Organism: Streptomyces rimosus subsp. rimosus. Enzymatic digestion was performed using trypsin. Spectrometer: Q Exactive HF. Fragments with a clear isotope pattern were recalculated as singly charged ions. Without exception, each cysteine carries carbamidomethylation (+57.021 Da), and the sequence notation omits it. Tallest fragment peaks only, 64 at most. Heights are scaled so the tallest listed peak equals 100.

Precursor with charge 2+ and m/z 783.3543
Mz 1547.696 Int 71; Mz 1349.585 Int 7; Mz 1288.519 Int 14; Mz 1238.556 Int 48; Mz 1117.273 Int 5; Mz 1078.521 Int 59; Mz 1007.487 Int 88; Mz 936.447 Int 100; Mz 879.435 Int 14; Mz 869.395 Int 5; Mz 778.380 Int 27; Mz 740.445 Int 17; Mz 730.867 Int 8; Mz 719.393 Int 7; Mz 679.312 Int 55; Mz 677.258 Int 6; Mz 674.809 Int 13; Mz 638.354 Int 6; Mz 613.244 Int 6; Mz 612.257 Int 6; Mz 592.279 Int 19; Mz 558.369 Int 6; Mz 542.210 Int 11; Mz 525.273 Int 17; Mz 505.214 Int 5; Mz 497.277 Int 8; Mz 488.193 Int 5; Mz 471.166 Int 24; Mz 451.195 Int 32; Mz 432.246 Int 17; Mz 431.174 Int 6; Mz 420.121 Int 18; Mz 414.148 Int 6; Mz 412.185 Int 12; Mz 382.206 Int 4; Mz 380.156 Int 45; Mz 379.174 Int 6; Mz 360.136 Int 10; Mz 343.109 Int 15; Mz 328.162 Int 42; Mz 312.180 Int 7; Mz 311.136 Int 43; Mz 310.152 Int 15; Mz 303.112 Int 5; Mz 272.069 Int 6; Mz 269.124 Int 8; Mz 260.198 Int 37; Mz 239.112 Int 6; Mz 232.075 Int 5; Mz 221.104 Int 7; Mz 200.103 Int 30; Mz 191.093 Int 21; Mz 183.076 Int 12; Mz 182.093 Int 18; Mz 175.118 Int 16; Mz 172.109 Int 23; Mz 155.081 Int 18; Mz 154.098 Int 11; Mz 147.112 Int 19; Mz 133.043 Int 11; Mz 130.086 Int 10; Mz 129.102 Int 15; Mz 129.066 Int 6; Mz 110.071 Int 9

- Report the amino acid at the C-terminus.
  K (lysine).

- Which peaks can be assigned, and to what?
  y1 at 147.112, y2 at 260.198, y4 at 432.246, y5 at 592.279, y6 at 679.312, y7 at 778.380, y8 at 879.435, y9 at 936.447, y10 at 1007.487, y11 at 1078.521, y12 at 1238.556, b2 at 200.103, b3 at 328.162, b4 at 488.193, y1-H2O at 129.102, y1-NH3 at 130.086, y13-NH3 at 1349.585, y13-H2O^2 at 674.809, b2-H2O at 182.093, b2-NH3 at 183.076, b3-H2O at 310.152, b3-NH3 at 311.136, b4-NH3 at 471.166, b5-NH3 at 542.210, b6-H2O at 612.257, b6-NH3 at 613.244, b9-H2O at 869.395, b13-H2O at 1288.519, a2 at 172.109, internal-AG at 129.066, internal-CA at 232.075, internal-CAA at 303.112, internal-AQC at 360.136, internal-SCGD at 420.121, internal-AQCA at 431.174, Imm-C(cam) at 133.043

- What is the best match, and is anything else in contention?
  QAQCAAGTVSCGDIK
Estimated confidence: 99%

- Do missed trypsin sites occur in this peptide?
  No.

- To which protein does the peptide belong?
  GlcNAc-binding protein A (gbpA1, A0ABY3YUR7), residues 41 to 55.

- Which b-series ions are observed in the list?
  b2, b3 and b4.

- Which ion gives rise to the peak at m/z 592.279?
  The annotation at m/z 592.279 is y5, which stands for the last 5 residues (CGDIK), charge 1+.